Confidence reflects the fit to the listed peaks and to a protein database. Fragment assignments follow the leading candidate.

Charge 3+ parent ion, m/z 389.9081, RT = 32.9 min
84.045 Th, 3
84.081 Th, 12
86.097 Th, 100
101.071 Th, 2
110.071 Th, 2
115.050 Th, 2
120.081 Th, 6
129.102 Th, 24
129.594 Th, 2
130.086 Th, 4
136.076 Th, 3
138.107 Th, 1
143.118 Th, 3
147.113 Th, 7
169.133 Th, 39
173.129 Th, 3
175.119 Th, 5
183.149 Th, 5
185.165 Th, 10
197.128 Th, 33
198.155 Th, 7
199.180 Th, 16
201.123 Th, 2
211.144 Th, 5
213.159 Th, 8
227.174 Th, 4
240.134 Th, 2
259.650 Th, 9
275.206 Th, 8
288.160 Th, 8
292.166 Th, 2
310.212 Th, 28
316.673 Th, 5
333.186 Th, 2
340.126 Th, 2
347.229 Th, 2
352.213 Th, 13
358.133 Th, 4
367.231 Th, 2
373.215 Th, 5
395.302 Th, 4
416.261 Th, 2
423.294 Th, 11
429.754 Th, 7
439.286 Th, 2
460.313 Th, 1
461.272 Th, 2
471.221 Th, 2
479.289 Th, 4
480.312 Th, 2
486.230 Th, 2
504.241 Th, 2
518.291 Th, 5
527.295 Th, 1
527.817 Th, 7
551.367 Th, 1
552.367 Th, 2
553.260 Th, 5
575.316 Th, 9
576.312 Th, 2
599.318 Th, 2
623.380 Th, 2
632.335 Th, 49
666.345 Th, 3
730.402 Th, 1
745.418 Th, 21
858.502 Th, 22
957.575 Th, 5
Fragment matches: 147.11: y(1) +K | 275.21: y(2) +K | 138.11: y(2)^2+ | 461.27: y(4) +GE | 518.29: y(5) +G | 259.65: y(5)^2+ | 575.32: y(6) +G | 288.16: y(6)^2+ | 632.34: y(7) +G | 316.67: y(7)^2+ | 745.42: y(8) +I | 373.22: y(8)^2+ | 858.50: y(9) +L | 429.75: y(9)^2+ | 957.58: y(10) +V | 479.29: y(10)^2+ | 527.82: y(11)^2+ +P | 352.21: y(11)^3+ | 211.14: b(2) +IP | 310.21: b(3) +V | 423.29: b(4) +L | 129.10: y(1)-18 | 130.09: y(1)-17 | 129.59: y(2)-17^2+ | 183.15: a(2) | 395.30: a(4) | 115.05: int GG | 169.13: int PV-28 | 185.17: int VL-28 | 197.13: int PV | 199.18: int LI-28 | 213.16: int VL | 227.17: int LI | 84.05: imm. E-18 | 84.08: imm. K-17 | 86.10: imm. L/I
ID: IPVLIGGGGEKK (0.99)
Molecular formula: C53H94N14O15
Theoretical neutral mass: 1166.7023 Da
Error: +0.1 ppm
Matched intensity: 86%
Backbone bonds with an ion: 10 of 11
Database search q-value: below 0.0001
Protein: Luciferase-like domain-containing protein (RAM_11815, A0A9R0NUG8)
Residues: 155-166
Species: Amycolatopsis mediterranei
Measured neutral mass: 1166.702 Da
Order not shown by the fragments: G9-E10

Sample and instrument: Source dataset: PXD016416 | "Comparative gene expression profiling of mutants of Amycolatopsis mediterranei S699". Sample organism: Amycolatopsis mediterranei S699. Experimental condition: material: cells. Protease used: trypsin. The mass spectrometer was Q Exactive.